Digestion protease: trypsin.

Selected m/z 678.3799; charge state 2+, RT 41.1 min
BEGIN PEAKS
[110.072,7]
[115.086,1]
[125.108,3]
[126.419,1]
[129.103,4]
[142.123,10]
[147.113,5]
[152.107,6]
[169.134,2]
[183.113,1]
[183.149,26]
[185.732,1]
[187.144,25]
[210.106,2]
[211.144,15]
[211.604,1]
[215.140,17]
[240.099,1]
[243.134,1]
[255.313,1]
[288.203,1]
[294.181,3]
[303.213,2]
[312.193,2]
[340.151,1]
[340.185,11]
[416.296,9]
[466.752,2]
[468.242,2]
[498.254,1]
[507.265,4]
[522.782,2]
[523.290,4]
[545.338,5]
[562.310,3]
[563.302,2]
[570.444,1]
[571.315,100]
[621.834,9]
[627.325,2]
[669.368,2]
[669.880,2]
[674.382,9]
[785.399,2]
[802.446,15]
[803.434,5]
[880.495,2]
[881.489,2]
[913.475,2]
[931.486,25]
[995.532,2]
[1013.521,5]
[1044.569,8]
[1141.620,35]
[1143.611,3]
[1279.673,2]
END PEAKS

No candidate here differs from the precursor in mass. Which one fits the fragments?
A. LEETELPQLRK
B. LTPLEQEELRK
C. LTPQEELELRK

Candidate B. Matched b and y ions stand at 5 for A, 14 for B and 11 for C.

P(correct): 99%
What each peak is: 571.315 = y9^2+; 1141.620 = y9; 183.149 = int PL-CO; 931.486 = y7; 187.144 = a2; 215.140 = b2; 211.144 = int PL; 802.446 = y6; 340.185 = int PLE; 674.382 = y5; 621.834 = y10^2+; 416.296 = y3; 1044.569 = y8; 147.113 = y1; 545.338 = y4; 129.103 = y1-H2O; 562.310 = y9-H2O^2+; 294.181 = b3-H2O; 669.880 = parent-NH3^2+; 303.213 = y2; 669.368 = parent-H2O^2+; 522.782 = y8^2+; 312.193 = b3; 468.242 = int PLEQ; 913.475 = y7-H2O; 243.134 = int LE